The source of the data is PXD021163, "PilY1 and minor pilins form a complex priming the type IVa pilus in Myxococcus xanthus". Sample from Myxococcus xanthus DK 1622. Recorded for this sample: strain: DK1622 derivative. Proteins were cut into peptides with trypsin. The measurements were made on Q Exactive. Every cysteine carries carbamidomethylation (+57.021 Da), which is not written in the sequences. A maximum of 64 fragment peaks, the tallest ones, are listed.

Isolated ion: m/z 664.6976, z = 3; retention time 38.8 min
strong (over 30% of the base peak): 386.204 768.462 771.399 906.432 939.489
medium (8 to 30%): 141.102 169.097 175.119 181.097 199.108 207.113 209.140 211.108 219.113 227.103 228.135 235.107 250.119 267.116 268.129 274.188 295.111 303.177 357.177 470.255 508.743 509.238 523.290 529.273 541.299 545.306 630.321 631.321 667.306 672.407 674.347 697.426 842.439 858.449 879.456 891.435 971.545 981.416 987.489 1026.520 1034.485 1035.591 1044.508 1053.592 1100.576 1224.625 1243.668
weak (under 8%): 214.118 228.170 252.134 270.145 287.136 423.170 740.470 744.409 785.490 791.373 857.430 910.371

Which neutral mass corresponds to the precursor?
In daltons, 1991.071, from (m/z − 1.00728) × 3.

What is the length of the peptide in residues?
The peptide has 20 residues.

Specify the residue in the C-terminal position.
Arginine, symbol R.

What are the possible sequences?
KVPATSLAPTSPAPESSPVR
Estimated confidence: very high, 99%
Next best: n/a

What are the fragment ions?
771.40 is y7, 386.20 is y7++, 939.49 is y9, 768.46 is b8, 545.31 is y5, 175.12 is y1, 541.30 is int. PATSLA, 357.18 is int. PATS, 674.35 is y6, 842.44 is y8, 1053.59 is b11, 274.19 is y2, 697.43 is b7, 1035.59 is b11-H2O, 1026.52 is y10, 1224.63 is y12, 270.15 is int. PAT, 228.17 is b2, 740.47 is a8, 252.13 is int. PAT-H2O
Likely interfering peptide: YMQPAASEFER, 2+, precursor 664.80. Ions: 295.11 is b2, 423.17 is b3, 667.31 is y5, 906.43 is y8, 1034.49 is y9